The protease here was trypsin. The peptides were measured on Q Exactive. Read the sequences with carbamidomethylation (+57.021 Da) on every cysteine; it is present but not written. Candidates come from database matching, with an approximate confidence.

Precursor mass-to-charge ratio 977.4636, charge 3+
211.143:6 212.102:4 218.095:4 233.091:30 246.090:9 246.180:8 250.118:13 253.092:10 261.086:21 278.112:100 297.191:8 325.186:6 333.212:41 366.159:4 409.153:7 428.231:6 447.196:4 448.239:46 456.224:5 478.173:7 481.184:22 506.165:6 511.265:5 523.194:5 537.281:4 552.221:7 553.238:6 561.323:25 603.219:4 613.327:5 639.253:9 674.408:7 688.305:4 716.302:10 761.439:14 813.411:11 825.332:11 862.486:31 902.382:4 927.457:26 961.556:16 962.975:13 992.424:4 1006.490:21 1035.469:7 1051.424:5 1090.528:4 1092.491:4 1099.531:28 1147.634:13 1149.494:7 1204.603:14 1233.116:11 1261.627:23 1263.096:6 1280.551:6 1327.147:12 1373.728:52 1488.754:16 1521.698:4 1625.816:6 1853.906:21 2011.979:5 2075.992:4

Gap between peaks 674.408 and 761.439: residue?
Subtraction gives 87.031, which matches the residue mass of serine (S) (87.032).

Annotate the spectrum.
y2 (246.180) | y3 (333.212) | y4 (448.239) | y5 (561.323) | y6 (674.408) | y7 (761.439) | y8 (862.486) | y9 (961.556) | y10 (1147.634) | y12 (1373.728) | y13 (1488.754) | y14 (1625.816) | y14 2+ (813.411) | y16 (1853.906) | y16 2+ (927.457) | y17 2+ (962.975) | y18 (2011.979) | y18 2+ (1006.490) | y19 2+ (1099.531) | y21 2+ (1204.603) | y22 2+ (1233.116) | y23 2+ (1261.627) | y24 2+ (1327.147) | b2 (278.112) | b3 (409.153) | b5 (523.194) | y19-H2O 2+ (1090.528) | b2-NH3 (261.086) | b5-NH3 (506.165) | b6-NH3 (603.219) | b7-NH3 (716.302) | b8-NH3 (902.382) | a2 (250.118) | int(PI) (211.143) | int(GGP) (212.102) | int(NM-CO) (218.095) | int(NM) (246.090) | int(HD) (253.092) | int(GGPI) (325.186) | int(PMH) (366.159) | int(PMHD) (481.184)

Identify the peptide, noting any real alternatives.
YNMGGPIWSAPMHDPEWVTSILN(deam)SVK
Probability: 0.99
Runners-up: none

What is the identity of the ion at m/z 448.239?
m/z 448.239 corresponds to y4, i.e. the last 4 residues (NSVK), charge 1+.